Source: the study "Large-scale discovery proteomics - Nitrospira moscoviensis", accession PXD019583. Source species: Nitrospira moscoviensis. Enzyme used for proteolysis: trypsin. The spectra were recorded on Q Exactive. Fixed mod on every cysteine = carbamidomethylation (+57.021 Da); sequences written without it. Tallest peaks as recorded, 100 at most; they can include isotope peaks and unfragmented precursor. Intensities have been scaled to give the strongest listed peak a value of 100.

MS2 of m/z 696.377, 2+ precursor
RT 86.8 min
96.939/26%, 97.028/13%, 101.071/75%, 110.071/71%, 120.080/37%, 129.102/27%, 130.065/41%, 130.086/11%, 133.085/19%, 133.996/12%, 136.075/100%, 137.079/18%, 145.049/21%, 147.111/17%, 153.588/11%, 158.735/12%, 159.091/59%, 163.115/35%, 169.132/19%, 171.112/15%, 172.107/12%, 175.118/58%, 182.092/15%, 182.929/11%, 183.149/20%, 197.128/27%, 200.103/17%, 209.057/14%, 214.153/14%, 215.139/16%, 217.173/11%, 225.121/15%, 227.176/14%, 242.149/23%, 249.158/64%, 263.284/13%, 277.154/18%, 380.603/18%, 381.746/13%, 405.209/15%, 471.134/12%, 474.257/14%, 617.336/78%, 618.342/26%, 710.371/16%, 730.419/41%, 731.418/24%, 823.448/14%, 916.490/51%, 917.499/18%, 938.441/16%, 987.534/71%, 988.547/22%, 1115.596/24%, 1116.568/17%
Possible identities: {"YLQAWLPIMTR": "very strong"}
Modified residues: none
Molecular formula: C66H102N16O15S
Explained intensity: 53%
Cleavages seen: 7 of 10
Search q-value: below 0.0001
Protein's organism: Nitrospira moscoviensis
Measured neutral mass: 1390.739 Da
Order not fixed by the main ion series: Y1-L2, P7-M9
Fragment annotation: 101.07 -> imm. Q, 136.08 -> imm. Y, 137.08 -> imm. Y M+1, 159.09 -> imm. W, 175.12 -> y1, 214.15 -> LQ-CO internal, 242.15 -> LQ internal, 249.16 -> a2, 277.15 -> b2, 405.21 -> b3, 617.34 -> y5, 618.34 -> y5 M+1, 730.42 -> y6, 731.42 -> y6 M+1, 916.49 -> y7, 917.50 -> y7 M+1, 987.53 -> y8, 1115.60 -> y9, 1116.57 -> b9